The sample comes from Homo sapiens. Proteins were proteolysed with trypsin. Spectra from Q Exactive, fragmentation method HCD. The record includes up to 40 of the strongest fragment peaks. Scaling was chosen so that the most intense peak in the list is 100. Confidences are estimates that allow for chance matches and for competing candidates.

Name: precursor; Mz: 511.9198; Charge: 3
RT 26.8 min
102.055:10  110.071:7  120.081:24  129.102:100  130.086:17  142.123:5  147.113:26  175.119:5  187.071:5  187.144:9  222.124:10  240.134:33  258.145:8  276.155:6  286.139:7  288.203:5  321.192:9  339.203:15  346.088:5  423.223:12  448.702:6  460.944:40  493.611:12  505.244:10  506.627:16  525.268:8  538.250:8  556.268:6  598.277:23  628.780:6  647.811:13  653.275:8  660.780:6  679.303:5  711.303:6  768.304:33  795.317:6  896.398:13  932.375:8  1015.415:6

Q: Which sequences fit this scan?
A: {"(-17.03)-QKVGELKDDDFEK": 0.99}

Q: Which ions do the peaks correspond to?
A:
immonium E	102.055
immonium F	120.081
y1-18	129.102
y1-17	130.086
y1	147.113
int. GE	187.071
b2-18	222.124
b2	240.134
y2-18	258.145
y2	276.155
int. VGE	286.139
b3-18	321.192
b3	339.203
int. DDD	346.088
y3	423.223
y7(2+)	448.702
y8(2+)	505.244
b5	525.268
y4	538.250
b10(2+)	556.268
y10(2+)	598.277
y11(2+)	647.811
y5	653.275
y6	768.304
y7	896.398

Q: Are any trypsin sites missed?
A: 2 skipped, after K2 and K7.

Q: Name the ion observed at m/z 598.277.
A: That peak, m/z 598.277, is y10(2+): the last 10 residues (GELKDDDFEK), charge 2+.

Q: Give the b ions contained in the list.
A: b2, b3, b5 and b10.

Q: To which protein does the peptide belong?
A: Dual specificity mitogen-activated protein kinase kinase 1 (MAP2K1, Q02750), residues 58 to 70.